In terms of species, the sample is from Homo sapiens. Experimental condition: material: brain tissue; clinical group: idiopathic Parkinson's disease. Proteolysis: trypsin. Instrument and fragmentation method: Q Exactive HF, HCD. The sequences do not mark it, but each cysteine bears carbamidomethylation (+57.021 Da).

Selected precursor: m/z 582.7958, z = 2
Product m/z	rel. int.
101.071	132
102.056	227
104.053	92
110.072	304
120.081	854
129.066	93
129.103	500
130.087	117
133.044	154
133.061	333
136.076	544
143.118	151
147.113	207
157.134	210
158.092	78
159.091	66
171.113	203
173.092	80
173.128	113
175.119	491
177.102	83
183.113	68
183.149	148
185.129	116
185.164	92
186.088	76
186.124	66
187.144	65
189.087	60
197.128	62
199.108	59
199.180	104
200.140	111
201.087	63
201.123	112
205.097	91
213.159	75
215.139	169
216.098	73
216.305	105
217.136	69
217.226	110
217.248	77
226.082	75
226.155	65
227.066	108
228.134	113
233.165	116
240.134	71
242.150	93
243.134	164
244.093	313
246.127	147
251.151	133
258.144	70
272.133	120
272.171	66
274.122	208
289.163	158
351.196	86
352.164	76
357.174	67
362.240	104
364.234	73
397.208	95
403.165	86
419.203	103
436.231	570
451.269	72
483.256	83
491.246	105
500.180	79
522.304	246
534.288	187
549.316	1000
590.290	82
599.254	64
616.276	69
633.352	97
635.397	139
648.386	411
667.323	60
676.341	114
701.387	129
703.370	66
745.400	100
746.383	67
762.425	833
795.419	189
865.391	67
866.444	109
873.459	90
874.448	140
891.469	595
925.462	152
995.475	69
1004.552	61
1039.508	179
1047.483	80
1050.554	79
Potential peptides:
  CIENVIFNR	0.99
Molecular formula: C50H81N15O15S | Error: +1.1 ppm | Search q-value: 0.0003 | Organism: Homo sapiens | Precursor neutral mass: 1163.577 Da | Cleavage: one end was not made by the enzyme
Peak assignments: immonium E 102.056, immonium F 120.081, a1 133.044, y1-NH3 158.092, y1 175.119, a2 246.127, y2-NH3 272.133, b2 274.122, y2 289.163, internal IEN 357.174, b3 403.165, y3-NH3 419.203, y3 436.231, b4-NH3 500.180, y4 549.316, b5-NH3 599.254, b5 616.276, y5 648.386, y6-NH3 745.400, y6 762.425, y7-H2O 873.459, y7-NH3 874.448, y7 891.469, y8 1004.552